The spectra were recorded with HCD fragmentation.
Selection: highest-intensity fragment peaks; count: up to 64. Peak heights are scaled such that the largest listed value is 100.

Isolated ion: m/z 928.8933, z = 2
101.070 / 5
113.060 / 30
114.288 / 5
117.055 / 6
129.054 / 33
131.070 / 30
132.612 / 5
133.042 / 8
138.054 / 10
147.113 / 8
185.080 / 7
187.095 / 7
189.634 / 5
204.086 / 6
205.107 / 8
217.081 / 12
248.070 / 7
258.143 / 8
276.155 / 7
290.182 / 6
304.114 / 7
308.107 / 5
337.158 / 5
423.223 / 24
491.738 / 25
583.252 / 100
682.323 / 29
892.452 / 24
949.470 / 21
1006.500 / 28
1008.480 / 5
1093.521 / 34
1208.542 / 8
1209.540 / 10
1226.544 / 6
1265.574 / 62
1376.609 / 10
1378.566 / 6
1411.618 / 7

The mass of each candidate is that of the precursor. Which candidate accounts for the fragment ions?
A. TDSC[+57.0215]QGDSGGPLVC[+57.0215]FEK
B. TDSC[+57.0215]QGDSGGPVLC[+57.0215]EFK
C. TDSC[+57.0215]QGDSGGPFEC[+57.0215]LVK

Option: A; peptide: TDSC[+57.0215]QGDSGGPLVC[+57.0215]FEK. b and y ion matches: 13 for A, 11 for B and 9 for C.

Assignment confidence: very strong
Ions assigned:
| m/z | ion |
|---|---|
| 583.25 | y4 |
| 1265.57 | y12 |
| 1093.52 | y10 |
| 682.32 | y5 |
| 1006.50 | y9 |
| 892.45 | y7 |
| 423.22 | y3 |
| 949.47 | y8 |
| 217.08 | b2 |
| 1209.54 | y11 M+1 |
| 1376.61 | y13-NH3 |
| 258.14 | y2-H2O |
| 147.11 | y1 |
| 133.04 | Imm-C(cam) |
| 1208.54 | y11 |
| 304.11 | b3 |
| 276.16 | y2 |
| 248.07 | int(SC[+57.0215]) |
| 101.07 | Imm-Q |
| 308.11 | int(C[+57.0215]F) |